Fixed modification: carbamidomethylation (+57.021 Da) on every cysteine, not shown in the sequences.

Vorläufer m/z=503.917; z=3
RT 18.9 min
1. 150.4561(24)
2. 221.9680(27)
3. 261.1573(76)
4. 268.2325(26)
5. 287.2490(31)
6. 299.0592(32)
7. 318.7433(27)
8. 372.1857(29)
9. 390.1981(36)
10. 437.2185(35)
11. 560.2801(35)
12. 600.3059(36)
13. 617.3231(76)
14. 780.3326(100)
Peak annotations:
261.1573	y2
390.1981	y3
617.3231	y5
437.2185	b4
780.3326	b7
372.1857	y3-H2O
600.3059	y5-NH3
What it could be:
- GELHNDNINLENK - 90%
PTMs: none
Chemical formula: C62H100N20O24
Share of listed intensity explained: 66%
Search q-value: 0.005
Precursor neutral mass: 1508.729 Da
Residues whose order the peaks leave open: G1-H4, N5-N7, N9-L10, N12-K13

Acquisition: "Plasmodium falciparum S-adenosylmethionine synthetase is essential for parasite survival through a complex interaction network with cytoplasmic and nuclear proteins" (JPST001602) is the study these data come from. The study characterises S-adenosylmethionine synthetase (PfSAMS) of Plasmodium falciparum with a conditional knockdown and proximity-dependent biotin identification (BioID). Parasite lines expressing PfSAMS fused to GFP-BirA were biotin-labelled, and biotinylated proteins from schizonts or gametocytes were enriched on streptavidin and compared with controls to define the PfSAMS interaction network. Conditions of this sample: organism: Plasmodium falciparum; strain: NF54; extract: streptavidin pull-down of biotinylated proteins; method: nanoLC-MS/MS Orbitrap Exploris 480 DDA positive mode. The digestion used trypsin. Precursor fragmentation: HCD.